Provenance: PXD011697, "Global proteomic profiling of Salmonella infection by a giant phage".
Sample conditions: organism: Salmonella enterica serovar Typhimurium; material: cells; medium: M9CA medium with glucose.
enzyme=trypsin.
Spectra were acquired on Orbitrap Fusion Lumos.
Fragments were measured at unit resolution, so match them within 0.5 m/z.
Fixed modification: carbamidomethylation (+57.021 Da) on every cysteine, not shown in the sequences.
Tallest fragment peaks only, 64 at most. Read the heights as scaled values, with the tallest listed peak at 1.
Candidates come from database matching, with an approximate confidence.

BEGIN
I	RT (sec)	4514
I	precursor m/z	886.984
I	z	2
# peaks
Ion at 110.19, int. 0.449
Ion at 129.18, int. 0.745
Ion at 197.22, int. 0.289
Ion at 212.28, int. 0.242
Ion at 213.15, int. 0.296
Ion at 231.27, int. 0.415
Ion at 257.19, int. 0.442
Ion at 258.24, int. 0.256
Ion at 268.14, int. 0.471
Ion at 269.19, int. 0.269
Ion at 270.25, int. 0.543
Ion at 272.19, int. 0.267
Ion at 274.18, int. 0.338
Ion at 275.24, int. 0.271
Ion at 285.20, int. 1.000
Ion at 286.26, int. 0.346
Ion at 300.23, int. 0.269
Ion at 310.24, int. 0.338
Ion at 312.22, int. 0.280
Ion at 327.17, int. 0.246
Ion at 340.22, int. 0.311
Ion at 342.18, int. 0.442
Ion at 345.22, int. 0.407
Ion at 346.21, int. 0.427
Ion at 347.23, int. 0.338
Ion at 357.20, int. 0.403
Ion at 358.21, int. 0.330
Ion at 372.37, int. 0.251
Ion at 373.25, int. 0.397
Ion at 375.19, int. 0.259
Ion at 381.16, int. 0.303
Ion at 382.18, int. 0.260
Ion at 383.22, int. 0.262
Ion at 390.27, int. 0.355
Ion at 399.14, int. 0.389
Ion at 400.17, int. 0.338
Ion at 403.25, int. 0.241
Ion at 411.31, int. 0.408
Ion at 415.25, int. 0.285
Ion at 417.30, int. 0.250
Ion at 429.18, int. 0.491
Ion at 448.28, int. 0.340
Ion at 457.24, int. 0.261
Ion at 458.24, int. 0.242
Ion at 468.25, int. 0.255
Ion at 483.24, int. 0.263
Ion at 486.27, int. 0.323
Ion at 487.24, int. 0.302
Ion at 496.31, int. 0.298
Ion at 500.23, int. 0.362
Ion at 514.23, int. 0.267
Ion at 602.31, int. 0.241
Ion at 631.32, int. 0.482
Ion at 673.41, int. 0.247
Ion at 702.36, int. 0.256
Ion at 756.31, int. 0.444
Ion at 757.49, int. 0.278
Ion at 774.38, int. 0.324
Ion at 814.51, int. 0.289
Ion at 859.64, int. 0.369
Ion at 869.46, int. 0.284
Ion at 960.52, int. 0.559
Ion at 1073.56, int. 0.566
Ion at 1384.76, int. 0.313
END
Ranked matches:
1. FHGDMLLTTPVISTLK, 0.90
Mods: none | Chemical formula: C81H133N19O23S | Calculated monoisotopic mass: 1771.9542 Da | Matched intensity: 19% | Precursor neutral mass: 1771.953 Da | Residues the ladder does not order: F1-H2, M5-L7, T8-I12, S13-K16
Fragment annotation: 110.19: immonium H | 129.18: y1-H2O | 257.19: a2 | 285.20: b2 | 342.18: b3 | 448.28: y4 | 457.24: b4 | 673.41: a6 | 814.51: b7